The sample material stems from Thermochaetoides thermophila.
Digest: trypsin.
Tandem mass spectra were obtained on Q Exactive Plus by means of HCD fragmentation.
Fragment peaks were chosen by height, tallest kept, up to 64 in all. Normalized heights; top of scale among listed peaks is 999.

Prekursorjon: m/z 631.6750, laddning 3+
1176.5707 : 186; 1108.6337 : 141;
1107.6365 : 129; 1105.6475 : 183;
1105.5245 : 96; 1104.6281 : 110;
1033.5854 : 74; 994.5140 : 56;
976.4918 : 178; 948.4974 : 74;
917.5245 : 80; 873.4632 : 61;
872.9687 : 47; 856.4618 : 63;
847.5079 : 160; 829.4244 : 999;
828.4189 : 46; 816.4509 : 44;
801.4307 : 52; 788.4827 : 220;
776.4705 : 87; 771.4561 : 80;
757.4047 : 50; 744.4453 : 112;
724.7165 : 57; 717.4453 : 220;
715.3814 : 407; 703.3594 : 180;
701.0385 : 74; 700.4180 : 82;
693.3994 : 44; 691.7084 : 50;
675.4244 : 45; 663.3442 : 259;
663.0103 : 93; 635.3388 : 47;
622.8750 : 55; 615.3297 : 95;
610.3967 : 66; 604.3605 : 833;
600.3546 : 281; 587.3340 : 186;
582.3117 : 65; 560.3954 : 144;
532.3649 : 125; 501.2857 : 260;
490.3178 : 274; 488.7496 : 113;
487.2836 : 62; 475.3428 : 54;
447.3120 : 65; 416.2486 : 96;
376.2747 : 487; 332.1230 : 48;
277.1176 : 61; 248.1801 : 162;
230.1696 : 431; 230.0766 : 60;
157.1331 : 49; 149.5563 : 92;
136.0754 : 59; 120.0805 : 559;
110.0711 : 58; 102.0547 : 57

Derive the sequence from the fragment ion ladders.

Precursor (3+) at m/z 631.6750: neutral mass 1892.003 Da.

y ions in order from the C-terminus, measured from water plus a proton (19.018):
y1 376.2747: +357.2569 = K(+229.16)
y2 490.3178: +114.0431 = N
y3 604.3605: +114.0427 = N
y4 717.4453: +113.0848 = L/I
y5 788.4827: +71.0374 = A
y6 917.5245: +129.0418 = E
End of the y ladder to MH+: 975.49 = an unresolved gap

b ladder, starting at 1.007 for a proton, read from the N-terminus:
b(n) 501.2857: +500.2784 = a mass that would fit D + R, after taking off the terminal +229.16
b(n) 600.3546: +99.0689 = V
b(n) 715.3814: +115.0268 = D
b(n) 829.4244: +114.0430 = N
b(n) 976.4918: +147.0674 = F
b(n) 1105.5245: +129.0327 = E
b(n) 1176.5707: +71.0462 = A

What the steps support is [gap 500.2784]VDNFEALNNK(tmt); they leave the rest open. L = Leu or Ile.

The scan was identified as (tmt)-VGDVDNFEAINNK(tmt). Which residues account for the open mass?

500.2784 = (tmt)-VGD (calculated 500.280)
Its calculated mass is 1892.005 Da, and the precursor gives 1892.003.

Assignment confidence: 0.99
Ions assigned:
102.0547  imm E
120.0805  imm F
230.0766  int(DN)
230.1696  whole tag
277.1176  int(FE)
376.2747  y1
490.3178  y2
501.2857  b3
587.3340  y3-NH3
600.3546  b4
604.3605  y3
700.4180  y4-NH3
715.3814  b5
717.4453  y4
771.4561  y5-NH3
788.4827  y5
801.4307  a6
829.4244  b6
917.5245  y6
948.4974  a7
976.4918  b7
1105.5245  b8
1176.5707  b9